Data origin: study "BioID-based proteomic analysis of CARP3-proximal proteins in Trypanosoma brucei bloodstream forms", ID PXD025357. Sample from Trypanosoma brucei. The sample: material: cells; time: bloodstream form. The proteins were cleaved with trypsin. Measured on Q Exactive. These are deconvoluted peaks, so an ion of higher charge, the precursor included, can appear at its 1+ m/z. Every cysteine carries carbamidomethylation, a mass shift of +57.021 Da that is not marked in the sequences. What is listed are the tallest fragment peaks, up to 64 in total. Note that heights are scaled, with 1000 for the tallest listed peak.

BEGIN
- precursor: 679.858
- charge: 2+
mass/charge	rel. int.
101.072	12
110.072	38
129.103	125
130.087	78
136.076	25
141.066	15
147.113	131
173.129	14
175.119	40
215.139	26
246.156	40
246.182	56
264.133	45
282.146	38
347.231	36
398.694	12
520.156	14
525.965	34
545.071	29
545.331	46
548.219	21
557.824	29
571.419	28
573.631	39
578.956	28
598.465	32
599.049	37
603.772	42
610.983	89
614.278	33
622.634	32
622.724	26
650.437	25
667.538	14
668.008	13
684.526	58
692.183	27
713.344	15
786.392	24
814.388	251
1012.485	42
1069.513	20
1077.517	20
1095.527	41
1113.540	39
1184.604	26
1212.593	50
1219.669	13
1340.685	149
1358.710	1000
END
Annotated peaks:
ion	m/z
y1-H2O	129.10
y1-NH3	130.09
y1	147.11
y2	246.18
y3	347.23
b7-H2O^2+	398.69
y5	545.33
b5	614.28
b6	713.34
a7	786.39
b7	814.39
b9	1012.49
b10-H2O	1095.53
b10	1113.54
y11-H2O	1184.60
b11	1212.59
parent	1358.71
Best hit: RPEACVTPTTVK
Probability: 99%
Calculated monoisotopic mass: 1357.7024 Da
Intensity explained: 64%
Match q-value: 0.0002
Source protein: Uncharacterized protein (Tb08.12O16.500, Q57YE3)
Position in protein: 260-271
Residues whose order the peaks leave open: R1-C5, P8-T9